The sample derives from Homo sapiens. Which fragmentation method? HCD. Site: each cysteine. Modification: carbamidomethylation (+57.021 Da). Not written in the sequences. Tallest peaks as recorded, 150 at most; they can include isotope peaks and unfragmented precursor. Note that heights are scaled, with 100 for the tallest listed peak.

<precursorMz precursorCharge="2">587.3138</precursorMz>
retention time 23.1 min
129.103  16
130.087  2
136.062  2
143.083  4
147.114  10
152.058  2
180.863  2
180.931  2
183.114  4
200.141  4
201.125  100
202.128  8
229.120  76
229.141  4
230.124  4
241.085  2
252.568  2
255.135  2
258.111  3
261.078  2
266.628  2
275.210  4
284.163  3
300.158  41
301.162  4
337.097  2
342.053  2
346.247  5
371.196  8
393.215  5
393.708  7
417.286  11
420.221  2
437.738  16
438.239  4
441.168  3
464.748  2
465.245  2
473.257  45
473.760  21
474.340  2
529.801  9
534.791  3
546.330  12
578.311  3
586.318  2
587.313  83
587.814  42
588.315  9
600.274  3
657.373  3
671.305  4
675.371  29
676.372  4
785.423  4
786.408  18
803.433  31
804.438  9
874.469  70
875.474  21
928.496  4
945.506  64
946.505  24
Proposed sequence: DLAAQEEAAKK - secure, 99%
Molecular formula: C49H84N14O19; Mass error: +7.9 ppm; Intensity explained: 94%; Cleavages seen: 10 of 10; From protein: Large ribosomal subunit protein uL11m (MRPL11, Q9Y3B7); Position in protein: 182-192; Measured neutral mass: 1172.613 Da; Stretches of unproven order: none
Explained peaks: 147.114: y1, 275.210: y2, 346.247: y3, 417.286: y4, 546.330: y5, 675.371: y6, 803.433: y7, 874.469: y8, 437.738: y8++, 945.506: y9, 473.257: y9++, 529.801: y10++, 229.120: b2, 300.158: b3, 371.196: b4, 129.103: y1-H2O, 130.087: y1-NH3, 785.423: y7-H2O, 786.408: y7-NH3, 393.215: y7-H2O++, 393.708: y7-NH3++, 464.748: y9-NH3++, 201.125: a2, 578.311: prec-H2O++, 587.313: prec++, 143.083: int. AA, 200.141: int. AK, 258.111: int. QE, 202.128: a2 isotope, 230.124: b2 isotope, 301.162: b3 isotope, 438.239: y8++ isotope, 465.245: y9-NH3++ isotope, 473.760: y9++ isotope, 587.814: prec++ isotope, 588.315: prec++ 2nd isotope, 676.372: y6 isotope, 804.438: y7 isotope, 875.474: y8 isotope, 946.505: y9 isotope